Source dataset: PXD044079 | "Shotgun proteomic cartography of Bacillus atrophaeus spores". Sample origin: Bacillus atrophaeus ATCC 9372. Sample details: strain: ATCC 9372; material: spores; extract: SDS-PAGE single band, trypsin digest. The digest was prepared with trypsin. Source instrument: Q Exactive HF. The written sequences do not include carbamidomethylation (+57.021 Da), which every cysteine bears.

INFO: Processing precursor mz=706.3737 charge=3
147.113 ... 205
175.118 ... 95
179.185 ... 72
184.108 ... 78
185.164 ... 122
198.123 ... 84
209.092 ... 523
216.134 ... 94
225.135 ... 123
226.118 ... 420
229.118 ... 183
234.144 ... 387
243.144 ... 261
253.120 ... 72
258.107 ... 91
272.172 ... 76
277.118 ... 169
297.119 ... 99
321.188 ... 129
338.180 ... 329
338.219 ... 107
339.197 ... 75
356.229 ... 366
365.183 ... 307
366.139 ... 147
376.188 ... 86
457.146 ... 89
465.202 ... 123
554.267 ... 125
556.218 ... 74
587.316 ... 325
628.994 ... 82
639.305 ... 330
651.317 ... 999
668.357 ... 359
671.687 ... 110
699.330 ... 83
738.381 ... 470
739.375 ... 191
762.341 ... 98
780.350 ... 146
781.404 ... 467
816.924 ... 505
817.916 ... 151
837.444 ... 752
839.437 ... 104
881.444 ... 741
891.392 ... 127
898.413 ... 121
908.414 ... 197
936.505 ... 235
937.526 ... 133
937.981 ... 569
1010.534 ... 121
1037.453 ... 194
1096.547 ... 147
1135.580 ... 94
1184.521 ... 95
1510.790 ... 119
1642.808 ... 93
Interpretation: NKLEAPEPIDRNIYVMSK
Chance of being right: 99%
Other possibilities: n/a
Formula: C93H153N25O29S
Calculated mass: 2116.0987 Da
Precursor error: +0.3 ppm
Explained intensity: 38%
Backbone bonds with an ion: 9 of 17
Source protein: Glutamine synthetase (BATR1942_06540, A0ABM5LWZ5)
Location: 360-377
Protein's organism: Bacillus atrophaeus
Neutral mass: 2116.099 Da
Residues the ladder does not order: N1-K2, P6-E7, P8-D10, R11-V15
Identified fragments: 147.113 = y1 | 216.134 = y2-18 | 225.135 = b2-18 | 226.118 = b2-17 | 234.144 = y2 | 243.144 = b2 | 338.219 = b3-18 | 339.197 = b3-17 | 356.229 = b3 | 365.183 = y3 | 668.357 = y11^2+ | 781.404 = y13^2+ | 816.924 = y14^2+ | 881.444 = y15^2+ | 937.981 = y16^2+ | 1010.534 = y8
Likely co-fragmented peptide: IDFEQEPPM(ox)YK, 2+, precursor 706.82. Ions: 229.118 = b2 | 376.188 = b3 | 554.267 = y4 | 651.317 = y5 | 908.414 = y7 | 1037.453 = y8 | 1184.521 = y9